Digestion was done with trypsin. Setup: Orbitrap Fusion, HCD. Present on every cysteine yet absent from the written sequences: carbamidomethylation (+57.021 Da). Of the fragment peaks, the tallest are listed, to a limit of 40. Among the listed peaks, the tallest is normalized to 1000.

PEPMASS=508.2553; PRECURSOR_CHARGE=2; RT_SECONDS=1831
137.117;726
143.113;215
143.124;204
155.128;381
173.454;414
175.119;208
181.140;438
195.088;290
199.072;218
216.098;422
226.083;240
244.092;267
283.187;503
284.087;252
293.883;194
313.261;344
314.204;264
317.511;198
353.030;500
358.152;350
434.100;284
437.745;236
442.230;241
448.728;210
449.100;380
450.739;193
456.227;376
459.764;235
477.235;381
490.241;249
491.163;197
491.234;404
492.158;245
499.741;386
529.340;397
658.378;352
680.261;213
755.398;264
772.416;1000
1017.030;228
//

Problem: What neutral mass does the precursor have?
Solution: The expression (m/z − 1.00728) × 2 evaluates to 1014.496 Da.

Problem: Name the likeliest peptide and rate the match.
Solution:
* NENESEK(+4)R(+6), 0.99

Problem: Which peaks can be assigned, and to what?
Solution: y1 = 181.140 | a2 = 216.098 | b2-H2O = 226.083 | b2 = 244.092 | y2 = 313.261 | y7-H2O²⁺ = 442.230 | p-NH3²⁺ = 499.741 | y4 = 529.340 | y5 = 658.378 | y6-NH3 = 755.398 | y6 = 772.416

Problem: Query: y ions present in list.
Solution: y1, y2, y4, y5 and y6.

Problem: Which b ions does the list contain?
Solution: b2.

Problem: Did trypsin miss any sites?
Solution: None were missed.

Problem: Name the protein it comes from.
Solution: Eukaryotic translation initiation factor 1A, Y-chromosomal (EIF1AY, O14602), residues 17 to 24 (other genes whose proteins hold it: 1).